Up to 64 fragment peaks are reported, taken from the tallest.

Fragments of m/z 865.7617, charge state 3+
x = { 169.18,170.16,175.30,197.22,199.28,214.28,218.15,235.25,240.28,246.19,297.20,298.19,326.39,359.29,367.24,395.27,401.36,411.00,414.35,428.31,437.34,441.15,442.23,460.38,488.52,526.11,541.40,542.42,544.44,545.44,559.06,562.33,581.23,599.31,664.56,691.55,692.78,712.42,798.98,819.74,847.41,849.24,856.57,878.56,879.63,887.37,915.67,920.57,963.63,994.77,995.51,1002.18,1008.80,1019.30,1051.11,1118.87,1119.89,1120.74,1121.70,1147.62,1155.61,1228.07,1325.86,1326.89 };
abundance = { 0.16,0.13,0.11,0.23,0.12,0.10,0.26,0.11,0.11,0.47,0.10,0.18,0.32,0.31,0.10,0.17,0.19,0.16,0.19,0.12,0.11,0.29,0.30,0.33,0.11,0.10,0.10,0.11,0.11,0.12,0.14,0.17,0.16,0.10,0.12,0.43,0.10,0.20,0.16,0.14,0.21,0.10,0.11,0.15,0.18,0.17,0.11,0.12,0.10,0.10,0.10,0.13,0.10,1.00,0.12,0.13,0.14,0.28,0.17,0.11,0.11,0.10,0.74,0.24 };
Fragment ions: 175.30 (y1); 1325.86 (y12); 798.98 (y15 2+); 1019.30 (y19 2+); 246.19 (b2); 359.29 (b3); 460.38 (b4); 442.23 (b4-H2O); 541.40 (b5-H2O); 542.42 (b5-NH3); 218.15 (a2); 856.57 (y16 2+ or a8); 1326.89 (y12 13C)
Peptide: NMITVPVEN(deam)GTIPHEIVGENSTSR
Confidence: 0.85
Elemental formula: C109H179N31O40S; Calculated monoisotopic mass: 2594.2646 Da; Bond coverage: 7 of 23; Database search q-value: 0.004; Protein match: Small ribosomal subunit protein uS5 (rpsE, Q9RSL1); Protein positions: 76-99; Species: Deinococcus radiodurans; Stretches of unproven order: N1-M2, P6-N9, G10-I12, P13-S23

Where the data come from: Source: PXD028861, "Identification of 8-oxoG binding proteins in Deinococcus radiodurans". Sample: Deinococcus radiodurans R1 = ATCC 13939 = DSM 20539. Sample conditions: strain: R1 (ATCC 13939); material: whole-cell lysate; genotype: wild type; treatment: 8-oxoG-modified RNA bait; medium: TGY; time: harvested at OD600 0.8; extract: RNA affinity pull-down eluate. Digestion of the proteins employed trypsin. The fragmentation method was HCD. Fragment tolerance: 0.5 m/z.